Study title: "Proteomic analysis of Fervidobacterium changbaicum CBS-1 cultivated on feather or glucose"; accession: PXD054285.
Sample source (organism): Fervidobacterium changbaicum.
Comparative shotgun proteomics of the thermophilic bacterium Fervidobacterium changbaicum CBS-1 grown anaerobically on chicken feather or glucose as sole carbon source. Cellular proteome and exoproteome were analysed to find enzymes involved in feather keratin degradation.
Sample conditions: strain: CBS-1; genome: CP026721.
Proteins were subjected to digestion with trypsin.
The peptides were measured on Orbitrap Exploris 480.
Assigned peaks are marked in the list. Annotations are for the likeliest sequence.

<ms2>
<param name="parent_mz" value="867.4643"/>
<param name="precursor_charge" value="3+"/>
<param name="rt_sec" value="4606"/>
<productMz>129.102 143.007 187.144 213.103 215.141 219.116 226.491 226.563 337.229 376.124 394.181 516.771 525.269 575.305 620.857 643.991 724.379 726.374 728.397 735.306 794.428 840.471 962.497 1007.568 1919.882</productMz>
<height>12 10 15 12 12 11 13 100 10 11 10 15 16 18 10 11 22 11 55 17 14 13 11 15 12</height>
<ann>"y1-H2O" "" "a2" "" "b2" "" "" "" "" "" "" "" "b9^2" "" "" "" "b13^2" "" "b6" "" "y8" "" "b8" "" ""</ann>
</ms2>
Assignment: TLLERDPHSVLEGM[Oxidation]VIAAYTIGAK
Est. probability: 90%
Mods: oxidation on M14
Molecular formula: C115H190N30O36S
Calculated mass: 2599.3680 Da
Share of listed intensity explained: 34%
Bonds covered: 6 of 23
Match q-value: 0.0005
Observed mass: 2599.371 Da
Order not fixed by the main ion series: T1-L2, L3-D6, P7-H8, V10-G13, M14-I16, A17-K24